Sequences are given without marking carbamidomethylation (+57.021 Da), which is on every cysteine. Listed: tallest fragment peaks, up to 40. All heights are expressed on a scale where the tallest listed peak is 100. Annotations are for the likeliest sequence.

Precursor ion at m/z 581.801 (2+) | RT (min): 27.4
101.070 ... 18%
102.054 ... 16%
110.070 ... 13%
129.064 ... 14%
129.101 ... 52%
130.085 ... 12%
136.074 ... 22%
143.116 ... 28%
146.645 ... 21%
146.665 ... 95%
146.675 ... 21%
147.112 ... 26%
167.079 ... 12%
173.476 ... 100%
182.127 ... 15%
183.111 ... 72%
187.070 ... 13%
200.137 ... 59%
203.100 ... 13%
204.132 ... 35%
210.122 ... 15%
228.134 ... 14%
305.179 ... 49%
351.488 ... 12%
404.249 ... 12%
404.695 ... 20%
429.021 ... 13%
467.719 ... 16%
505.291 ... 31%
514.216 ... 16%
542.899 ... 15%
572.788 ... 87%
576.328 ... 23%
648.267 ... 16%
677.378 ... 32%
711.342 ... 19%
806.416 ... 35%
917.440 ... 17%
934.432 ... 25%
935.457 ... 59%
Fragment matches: {"101.070": "a1", "102.054": "imm(E)", "129.101": "y1-H2O", "130.085": "y1-NH3", "147.112": "y1", "200.137": "a2", "204.132": "y2", "210.122": "b2-H2O", "228.134": "b2", "305.179": "y3", "404.249": "y4", "505.291": "y5", "572.788": "precursor-H2O++", "576.328": "y6", "677.378": "y7", "806.416": "y8", "917.440": "y9-H2O", "935.457": "y9"}
Top candidate: QVEETATVTGK
Confidence in the match: near certain, 99%
PTMs: none; Calculated mass: 1161.5877 Da; Share of listed intensity explained: 50%; Bonds covered: 9 of 10; Taxon: Labeo rohita; Measured neutral mass: 1161.587 Da; Specificity: one end was not made by the enzyme

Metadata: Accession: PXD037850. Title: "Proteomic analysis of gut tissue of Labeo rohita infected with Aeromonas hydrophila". The sample derives from Labeo rohita. Conditions of this sample: material: intestine tissue; treatment: vehicle (PBS injection); time: 48 hours post infection. Cleavage enzyme: trypsin. Instrument: Orbitrap Fusion; fragmentation: HCD.